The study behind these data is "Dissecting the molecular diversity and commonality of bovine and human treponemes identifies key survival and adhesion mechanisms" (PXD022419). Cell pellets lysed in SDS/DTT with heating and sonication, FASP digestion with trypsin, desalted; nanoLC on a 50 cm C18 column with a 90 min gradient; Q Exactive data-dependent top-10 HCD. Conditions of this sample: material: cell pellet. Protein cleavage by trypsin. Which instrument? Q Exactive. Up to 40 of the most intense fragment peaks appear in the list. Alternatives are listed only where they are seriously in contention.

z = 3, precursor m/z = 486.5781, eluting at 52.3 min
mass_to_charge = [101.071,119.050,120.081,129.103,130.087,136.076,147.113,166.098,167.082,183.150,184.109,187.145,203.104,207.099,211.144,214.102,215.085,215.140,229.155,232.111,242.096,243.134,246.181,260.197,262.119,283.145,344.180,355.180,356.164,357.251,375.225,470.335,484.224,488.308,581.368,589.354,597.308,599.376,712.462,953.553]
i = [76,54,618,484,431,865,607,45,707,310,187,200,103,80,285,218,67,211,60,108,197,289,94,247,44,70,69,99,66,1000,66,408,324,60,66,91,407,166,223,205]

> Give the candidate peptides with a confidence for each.
1) FNTEDVYTIEVK, probability 99%

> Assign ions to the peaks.
Y immonium = 136.076, F immonium = 120.081, y1 = 147.113, y1-H2O = 129.103, y1-NH3 = 130.087, y2 = 246.181, y5 = 589.354, int TIE = 344.180, y3 = 375.225, y2-NH3 = 229.155, y4 = 488.308, b2 = 262.119
Probably mixed in: QMLELPLK, 2+, precursor 486.29. Ions: y2 = 260.197, y3 = 357.251, y4 = 470.335, y5 = 599.376, y6 = 712.462